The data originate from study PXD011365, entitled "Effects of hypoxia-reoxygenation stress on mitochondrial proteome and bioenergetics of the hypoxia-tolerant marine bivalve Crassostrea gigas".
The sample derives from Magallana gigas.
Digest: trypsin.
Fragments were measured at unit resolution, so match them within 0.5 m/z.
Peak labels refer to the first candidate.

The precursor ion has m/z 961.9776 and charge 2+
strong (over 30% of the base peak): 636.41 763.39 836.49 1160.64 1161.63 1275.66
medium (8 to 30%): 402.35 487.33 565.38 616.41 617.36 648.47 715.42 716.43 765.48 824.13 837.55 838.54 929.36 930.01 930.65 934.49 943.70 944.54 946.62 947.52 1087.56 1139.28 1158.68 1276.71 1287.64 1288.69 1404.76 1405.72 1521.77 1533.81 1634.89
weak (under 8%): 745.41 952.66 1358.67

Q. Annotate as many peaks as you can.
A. y3 = 402.35; y4 = 565.38; y5 = 636.41; y6 = 765.48; y7 = 836.49; y10 = 1160.64; y11 = 1275.66; y12 = 1404.76; y13 = 1533.81; y14++ = 824.13; b5 = 648.47; b6 = 763.39; b9 = 1087.56; b10 = 1158.68; b11 = 1287.64; b12 = 1358.67; b13 = 1521.77; b14 = 1634.89; y8-H2O = 946.62; b6-H2O = 745.41; y7 13C = 837.55; y10 13C = 1161.63; y11 13C = 1276.71; b11 13C = 1288.69; y12 13C = 1405.72

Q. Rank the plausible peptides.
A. LYLEEDPVQAEAYINR
Reliability: secure

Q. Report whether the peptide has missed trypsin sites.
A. None.

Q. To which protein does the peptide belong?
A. COP9 signalosome complex subunit 4 (CGI_10019314, K1R3V8), residues 157 to 172.

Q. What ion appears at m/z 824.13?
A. m/z 824.13 = y14++; the last 14 residues (LEEDPVQAEAYINR), charge 2+.

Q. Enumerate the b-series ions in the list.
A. b5, b6, b9, b10, b11, b12, b13 and b14.